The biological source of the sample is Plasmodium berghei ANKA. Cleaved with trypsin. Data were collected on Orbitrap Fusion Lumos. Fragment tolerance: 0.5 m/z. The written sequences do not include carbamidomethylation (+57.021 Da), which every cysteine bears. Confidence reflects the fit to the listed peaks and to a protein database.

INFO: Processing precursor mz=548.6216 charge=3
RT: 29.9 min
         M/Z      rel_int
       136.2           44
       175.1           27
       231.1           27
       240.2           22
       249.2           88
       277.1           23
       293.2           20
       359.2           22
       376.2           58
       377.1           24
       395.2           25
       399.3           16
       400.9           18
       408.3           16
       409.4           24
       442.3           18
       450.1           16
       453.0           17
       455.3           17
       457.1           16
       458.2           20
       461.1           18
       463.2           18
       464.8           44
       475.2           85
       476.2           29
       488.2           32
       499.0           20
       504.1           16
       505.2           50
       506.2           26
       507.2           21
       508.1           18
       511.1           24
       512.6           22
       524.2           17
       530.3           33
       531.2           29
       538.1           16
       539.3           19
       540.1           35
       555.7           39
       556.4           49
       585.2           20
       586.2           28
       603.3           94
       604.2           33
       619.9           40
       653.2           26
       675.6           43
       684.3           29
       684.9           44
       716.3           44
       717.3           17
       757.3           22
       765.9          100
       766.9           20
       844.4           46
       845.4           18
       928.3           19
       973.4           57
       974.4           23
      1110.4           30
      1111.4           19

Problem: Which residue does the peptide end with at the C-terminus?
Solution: That is arginine (R).

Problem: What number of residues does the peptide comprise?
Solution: A total of 13 residues.

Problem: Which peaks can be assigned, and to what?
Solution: 765.9 [y(12)²⁺]; 603.3 [y(5)]; 249.2 [a(2)]; 475.2 [y(4)]; 376.2 [y(3)]; 973.4 [y(8)]; 844.4 [y(7)]; 464.8 [b(7)²⁺]; 716.3 [y(6)]; 619.9 [y(10)²⁺]; 555.7 [y(9)²⁺]; 604.2 [y(5) M+1]; 1110.4 [y(9)]; 684.3 [y(11)²⁺]; 476.2 [y(4) M+1]; 586.2 [y(5)-NH3]; 175.1 [y(1)]; 653.2 [b(5)-H2O]; 511.1 [y(12)³⁺]; 974.4 [y(8) M+1]; 277.1 [b(2)]; 359.2 [y(6)²⁺ or y(3)-NH3]; 458.2 [y(4)-NH3]; 585.2 [b(9)²⁺ or y(5)-H2O]; 1111.4 [y(9) M+1]; 928.3 [b(7)]; 400.9 [b(6)²⁺]; 845.4 [y(7) M+1]; 717.3 [y(6) M+1]; 457.1 [y(4)-H2O]

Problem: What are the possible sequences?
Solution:
  LYEKHEQIQVSNR, 0.99

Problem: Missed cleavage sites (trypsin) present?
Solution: n = 1; after K4.

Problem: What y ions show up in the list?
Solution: y1, y3, y4, y5, y6, y7, y8, y9, y10, y11 and y12.